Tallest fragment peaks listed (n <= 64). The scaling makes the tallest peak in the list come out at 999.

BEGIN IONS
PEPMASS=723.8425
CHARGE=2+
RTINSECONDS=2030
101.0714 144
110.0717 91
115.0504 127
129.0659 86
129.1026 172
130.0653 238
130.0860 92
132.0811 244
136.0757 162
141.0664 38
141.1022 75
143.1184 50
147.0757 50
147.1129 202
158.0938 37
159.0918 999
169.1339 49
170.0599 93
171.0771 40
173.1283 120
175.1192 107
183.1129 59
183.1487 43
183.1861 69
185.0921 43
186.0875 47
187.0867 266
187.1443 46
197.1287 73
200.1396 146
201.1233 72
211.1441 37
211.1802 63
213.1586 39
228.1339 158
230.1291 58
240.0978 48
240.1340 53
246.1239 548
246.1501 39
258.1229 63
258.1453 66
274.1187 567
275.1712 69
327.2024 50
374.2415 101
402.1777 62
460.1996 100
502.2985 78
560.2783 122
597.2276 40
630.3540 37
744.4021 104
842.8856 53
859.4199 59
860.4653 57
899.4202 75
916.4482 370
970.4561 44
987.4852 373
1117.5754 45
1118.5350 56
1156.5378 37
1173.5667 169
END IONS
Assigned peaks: 147.1129 (y1 +K), 275.1712 (y2 +Q), 374.2415 (y3 +V), 502.2985 (y4 +Q), 630.3540 (y5 +Q), 744.4021 (y6 +N), 859.4199 (y7 +D), 916.4482 (y8 +G), 987.4852 (y9 +A), 1173.5667 (y10 +W), 274.1187 (b2 +SW), 460.1996 (b3 +W), 129.1026 (y1-H2O), 130.0860 (y1-NH3), 258.1453 (y2-NH3), 899.4202 (y8-NH3), 970.4561 (y9-NH3), 1156.5378 (y10-NH3), 246.1239 (a2), 129.0659 (int(AG)), 200.1396 (int(QV-CO)), 228.1339 (int(QV)), 230.1291 (int(WA-CO)), 258.1229 (int(WA)), 101.0714 (immonium Q), 159.0918 (immonium W)
Suggested sequence: SWWAGDNQQVQK, probability 0.99
Modified residues: none
Chemical formula: C64H91N19O20
Error: +1.2 ppm
Matched intensity: 62%
Cleavages seen: 10 of 11
Source protein: Coronin-7 (CORO7, P57737)
Organism: Homo sapiens
Observed mass: 1445.670 Da
Peptide ends: one end was not made by the enzyme
Order not fixed by the main ion series: S1-W2

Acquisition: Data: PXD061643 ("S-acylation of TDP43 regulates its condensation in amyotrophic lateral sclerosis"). The material is from Homo sapiens. Recorded for this sample: strain: SH-SY5Y; material: cells; genotype: TurboID-TDP43 wild type; extract: streptavidin pull-down. Enzymatic digestion was performed using trypsin. Setup: Q Exactive, HCD.